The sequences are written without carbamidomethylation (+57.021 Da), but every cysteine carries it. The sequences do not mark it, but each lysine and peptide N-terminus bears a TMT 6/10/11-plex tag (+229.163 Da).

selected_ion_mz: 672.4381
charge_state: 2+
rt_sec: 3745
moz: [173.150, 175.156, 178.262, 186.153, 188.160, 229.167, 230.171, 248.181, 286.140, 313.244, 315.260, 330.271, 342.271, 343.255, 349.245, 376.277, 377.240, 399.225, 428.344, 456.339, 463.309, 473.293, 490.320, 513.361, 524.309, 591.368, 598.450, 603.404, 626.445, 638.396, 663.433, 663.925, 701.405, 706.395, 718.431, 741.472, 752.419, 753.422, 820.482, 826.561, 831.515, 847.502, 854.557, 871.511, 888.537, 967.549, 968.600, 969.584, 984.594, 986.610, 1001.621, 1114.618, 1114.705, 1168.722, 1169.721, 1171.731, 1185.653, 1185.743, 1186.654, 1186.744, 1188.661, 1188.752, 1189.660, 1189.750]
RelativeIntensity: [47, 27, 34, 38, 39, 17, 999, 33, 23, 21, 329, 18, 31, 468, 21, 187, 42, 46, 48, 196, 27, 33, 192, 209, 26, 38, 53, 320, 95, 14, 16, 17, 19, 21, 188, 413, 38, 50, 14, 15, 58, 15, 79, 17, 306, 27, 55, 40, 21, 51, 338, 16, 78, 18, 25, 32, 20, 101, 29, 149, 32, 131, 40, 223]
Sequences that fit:
1. IIGIDINK (98%)
Molecular formula: C56[13C]8H112N12[15N]2O16; Monoisotopic mass: 1342.8590 Da; Intensity explained: 74%; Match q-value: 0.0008; Neutral mass: 1342.862 Da
Matched peaks: whole tag 230.171; internal GID 286.140; a1 315.260; b1 343.255; y1 376.277; internal IGID 399.225; a2 428.344; b2 456.339; y2-NH3 473.293; y2 490.320; b3 513.361; a4 598.450; y3 603.404; b4 626.445; p-H2O^2+ 663.433; p-NH3^2+ 663.925; y4-NH3 701.405; y4 718.431; b5 741.472; a6 826.561; y5 831.515; b6 854.557; y6-NH3 871.511; y6 888.537; b7 968.600; y7-NH3 984.594; y7 1001.621

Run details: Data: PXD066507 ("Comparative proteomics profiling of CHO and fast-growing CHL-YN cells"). The specimen is from Cricetulus griseus. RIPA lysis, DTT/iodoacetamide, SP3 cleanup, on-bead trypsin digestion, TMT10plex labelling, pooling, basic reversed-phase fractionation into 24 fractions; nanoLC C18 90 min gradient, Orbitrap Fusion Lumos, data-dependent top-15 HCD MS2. Sample details: tmt channels: CHO-K1-IgG cells, CHL-YN-IgG cells, lung tissue (triplicates); fraction: 24. Protease used: trypsin. The mass spectrometer used was Orbitrap Fusion Lumos, with HCD as the fragmentation method.